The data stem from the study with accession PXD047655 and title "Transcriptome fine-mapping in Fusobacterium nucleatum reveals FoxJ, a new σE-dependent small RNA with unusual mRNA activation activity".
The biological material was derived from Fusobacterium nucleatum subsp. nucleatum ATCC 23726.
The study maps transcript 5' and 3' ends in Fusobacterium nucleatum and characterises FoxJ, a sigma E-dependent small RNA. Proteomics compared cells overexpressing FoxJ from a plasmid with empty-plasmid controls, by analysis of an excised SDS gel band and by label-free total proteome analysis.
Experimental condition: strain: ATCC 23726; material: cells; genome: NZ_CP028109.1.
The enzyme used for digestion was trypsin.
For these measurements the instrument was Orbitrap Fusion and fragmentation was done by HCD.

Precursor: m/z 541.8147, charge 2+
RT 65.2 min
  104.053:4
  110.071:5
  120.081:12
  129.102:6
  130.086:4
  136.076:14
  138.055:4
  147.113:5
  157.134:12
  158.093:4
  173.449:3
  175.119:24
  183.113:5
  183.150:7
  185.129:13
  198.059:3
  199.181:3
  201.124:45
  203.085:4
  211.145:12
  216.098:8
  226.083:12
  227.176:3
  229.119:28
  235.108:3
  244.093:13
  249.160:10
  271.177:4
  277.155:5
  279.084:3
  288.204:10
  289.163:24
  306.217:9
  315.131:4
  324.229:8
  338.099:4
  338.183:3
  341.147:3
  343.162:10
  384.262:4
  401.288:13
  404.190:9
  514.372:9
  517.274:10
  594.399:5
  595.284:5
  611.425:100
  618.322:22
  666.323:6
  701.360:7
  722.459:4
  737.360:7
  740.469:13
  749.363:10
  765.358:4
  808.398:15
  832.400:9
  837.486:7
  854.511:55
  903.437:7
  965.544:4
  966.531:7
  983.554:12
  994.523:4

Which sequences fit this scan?
VENEPIIIR [firm]

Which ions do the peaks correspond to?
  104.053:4 unassigned
  110.071:5 unassigned
  120.081:12 unassigned
  129.102:6 unassigned
  130.086:4 unassigned
  136.076:14 unassigned
  138.055:4 unassigned
  147.113:5 unassigned
  157.134:12 unassigned
  158.093:4 y1-NH3
  173.449:3 unassigned
  175.119:24 y1
  183.113:5 unassigned
  183.150:7 int. PI-CO
  185.129:13 unassigned
  198.059:3 unassigned
  199.181:3 int. II-CO
  201.124:45 a2
  203.085:4 unassigned
  211.145:12 int. PI
  216.098:8 int. EN-CO
  226.083:12 int. EN-H2O
  227.176:3 int. II
  229.119:28 b2
  235.108:3 unassigned
  244.093:13 int. EN
  249.160:10 unassigned
  271.177:4 y2-NH3
  277.155:5 unassigned
  279.084:3 unassigned
  288.204:10 y2
  289.163:24 unassigned
  306.217:9 y5^2
  315.131:4 unassigned
  324.229:8 int. PII
  338.099:4 unassigned
  338.183:3 unassigned
  341.147:3 int. NEP
  343.162:10 b3
  384.262:4 y3-NH3
  401.288:13 y3
  404.190:9 unassigned
  514.372:9 y4
  517.274:10 unassigned
  594.399:5 y5-NH3
  595.284:5 unassigned
  611.425:100 y5
  618.322:22 unassigned
  666.323:6 unassigned
  701.360:7 unassigned
  722.459:4 y6-H2O
  737.360:7 unassigned
  740.469:13 y6
  749.363:10 unassigned
  765.358:4 unassigned
  808.398:15 unassigned
  832.400:9 unassigned
  837.486:7 y7-NH3
  854.511:55 y7
  903.437:7 unassigned
  965.544:4 y8-H2O
  966.531:7 y8-NH3
  983.554:12 y8
  994.523:4 unassigned

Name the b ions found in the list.
b2 and b3.

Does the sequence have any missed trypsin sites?
The peptide contains none.